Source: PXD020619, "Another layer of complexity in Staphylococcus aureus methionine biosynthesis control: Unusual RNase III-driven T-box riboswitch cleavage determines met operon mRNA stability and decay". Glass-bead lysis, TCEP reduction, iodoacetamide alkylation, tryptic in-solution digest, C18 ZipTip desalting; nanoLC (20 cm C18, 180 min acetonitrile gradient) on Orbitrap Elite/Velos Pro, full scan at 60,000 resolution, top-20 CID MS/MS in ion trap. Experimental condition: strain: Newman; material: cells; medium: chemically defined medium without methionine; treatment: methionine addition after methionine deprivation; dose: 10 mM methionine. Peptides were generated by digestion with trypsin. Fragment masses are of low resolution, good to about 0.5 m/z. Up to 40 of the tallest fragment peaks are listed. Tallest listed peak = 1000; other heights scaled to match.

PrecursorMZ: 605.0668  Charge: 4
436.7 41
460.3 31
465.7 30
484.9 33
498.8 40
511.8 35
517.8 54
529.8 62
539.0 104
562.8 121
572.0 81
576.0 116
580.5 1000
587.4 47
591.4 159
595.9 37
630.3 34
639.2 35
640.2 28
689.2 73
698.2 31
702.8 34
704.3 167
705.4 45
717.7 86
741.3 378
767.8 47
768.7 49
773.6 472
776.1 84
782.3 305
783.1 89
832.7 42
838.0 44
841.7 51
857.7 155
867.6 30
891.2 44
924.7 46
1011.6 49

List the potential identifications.
1. VPAGGALAVDRHDFSGYITETLK	99%

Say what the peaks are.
{"y_5": 591.4, "y_7 +YI": 867.6, "y_8 +G": 924.7, "y_9 +S": 1011.6, "y_14^2+": 841.7, "y_15^2+ +V": 891.2, "y_20^3+": 717.7, "y_21^3+ +A": 741.3, "y_22^3+ +P": 773.6, "b_16^2+": 776.1, "b_17^2+ +Y": 857.7, "b_17^3+": 572.0, "b_14^2+ or y_6": 704.3}

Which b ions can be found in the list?
b16 and b17.

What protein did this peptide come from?
Methylenetetrahydrofolate--tRNA-(uracil-5-)-methyltransferase TrmFO (trmFO, A6QGF1), residues 88 to 110.

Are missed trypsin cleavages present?
1 missed, following R11.